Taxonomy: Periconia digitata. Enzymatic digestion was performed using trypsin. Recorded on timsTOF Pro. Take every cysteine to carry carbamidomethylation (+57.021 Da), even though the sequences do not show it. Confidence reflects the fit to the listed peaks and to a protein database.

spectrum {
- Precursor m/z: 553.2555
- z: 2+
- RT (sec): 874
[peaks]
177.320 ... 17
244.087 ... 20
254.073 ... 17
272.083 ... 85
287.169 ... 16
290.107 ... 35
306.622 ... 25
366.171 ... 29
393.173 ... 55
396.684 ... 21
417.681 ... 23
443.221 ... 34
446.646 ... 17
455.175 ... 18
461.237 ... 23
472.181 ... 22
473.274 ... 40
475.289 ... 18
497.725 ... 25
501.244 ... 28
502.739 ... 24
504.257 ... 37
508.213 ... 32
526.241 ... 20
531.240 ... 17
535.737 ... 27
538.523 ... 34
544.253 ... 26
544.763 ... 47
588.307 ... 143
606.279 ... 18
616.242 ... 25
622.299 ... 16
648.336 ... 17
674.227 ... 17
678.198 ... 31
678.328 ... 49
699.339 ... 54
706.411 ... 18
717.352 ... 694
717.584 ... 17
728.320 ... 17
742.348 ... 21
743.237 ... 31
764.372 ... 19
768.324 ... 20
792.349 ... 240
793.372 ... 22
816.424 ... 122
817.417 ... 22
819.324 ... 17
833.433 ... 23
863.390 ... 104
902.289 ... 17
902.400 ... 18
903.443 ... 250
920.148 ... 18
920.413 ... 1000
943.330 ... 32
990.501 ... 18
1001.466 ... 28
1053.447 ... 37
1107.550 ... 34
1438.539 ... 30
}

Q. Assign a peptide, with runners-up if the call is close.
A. DSSVEDNLAR
Probability: 99%

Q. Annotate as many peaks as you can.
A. 272.083 = b(3)-H2O; 443.221 = y(8)-H2O++; 473.274 = y(4); 544.253 = precursor-H2O++; 588.307 = y(5); 699.339 = y(6)-H2O; 717.352 = y(6); 816.424 = y(7); 903.443 = y(8); 990.501 = y(9)